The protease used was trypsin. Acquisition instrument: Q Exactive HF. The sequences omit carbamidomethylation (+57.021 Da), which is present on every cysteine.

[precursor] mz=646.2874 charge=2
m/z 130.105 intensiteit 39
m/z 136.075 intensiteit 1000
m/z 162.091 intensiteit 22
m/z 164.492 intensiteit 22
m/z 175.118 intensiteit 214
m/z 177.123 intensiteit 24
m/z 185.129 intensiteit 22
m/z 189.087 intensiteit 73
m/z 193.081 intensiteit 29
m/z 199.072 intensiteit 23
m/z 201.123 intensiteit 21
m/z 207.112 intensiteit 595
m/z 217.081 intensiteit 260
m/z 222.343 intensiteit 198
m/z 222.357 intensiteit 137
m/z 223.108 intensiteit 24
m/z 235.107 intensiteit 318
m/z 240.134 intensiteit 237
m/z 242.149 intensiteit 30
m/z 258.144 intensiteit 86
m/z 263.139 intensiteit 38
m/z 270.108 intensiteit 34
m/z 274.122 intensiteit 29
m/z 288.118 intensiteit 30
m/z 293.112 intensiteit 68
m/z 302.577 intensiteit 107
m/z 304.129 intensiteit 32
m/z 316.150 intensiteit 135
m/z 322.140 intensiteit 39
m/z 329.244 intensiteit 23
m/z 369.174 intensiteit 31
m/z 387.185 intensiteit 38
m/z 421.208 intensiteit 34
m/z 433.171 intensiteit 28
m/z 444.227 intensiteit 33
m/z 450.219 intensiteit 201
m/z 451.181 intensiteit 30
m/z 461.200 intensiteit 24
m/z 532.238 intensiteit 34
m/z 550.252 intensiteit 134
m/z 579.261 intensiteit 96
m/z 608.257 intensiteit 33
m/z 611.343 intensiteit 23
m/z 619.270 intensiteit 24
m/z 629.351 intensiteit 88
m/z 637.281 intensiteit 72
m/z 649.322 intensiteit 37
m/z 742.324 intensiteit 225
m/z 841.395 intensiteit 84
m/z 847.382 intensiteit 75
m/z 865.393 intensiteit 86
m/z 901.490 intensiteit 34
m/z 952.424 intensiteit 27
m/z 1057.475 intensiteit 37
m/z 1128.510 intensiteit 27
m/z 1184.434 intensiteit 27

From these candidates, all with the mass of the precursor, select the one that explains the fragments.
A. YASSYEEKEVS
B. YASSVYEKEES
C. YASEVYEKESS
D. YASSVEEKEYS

Choose C, YASEVYEKESS. The counts of b and y ions that match are 4 for A, 4 for B, 11 for C and 5 for D.

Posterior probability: 99%
Marked peaks: 193.081: y2, 450.219: y4, 579.261: y5, 742.324: y6, 841.395: y7, 1057.475: y9, 1128.510: y10, 235.107: b2, 322.140: b3, 451.181: b4, 550.252: b5, 304.129: b3-H2O, 433.171: b4-H2O, 532.238: b5-H2O, 207.112: a2, 637.281: precursor-H2O++, 189.087: SE-CO internal, 199.072: SE-H2O internal, 217.081: SE internal, 240.134: EK-H2O internal, 258.144: EK internal, 263.139: VY internal, 270.108: ASE-H2O internal, 288.118: ASE internal, 293.112: YE internal, 316.150: SEV internal, 369.174: EKE-H2O internal, 387.185: EKE internal, 421.208: YEK internal, 136.075: Imm-Y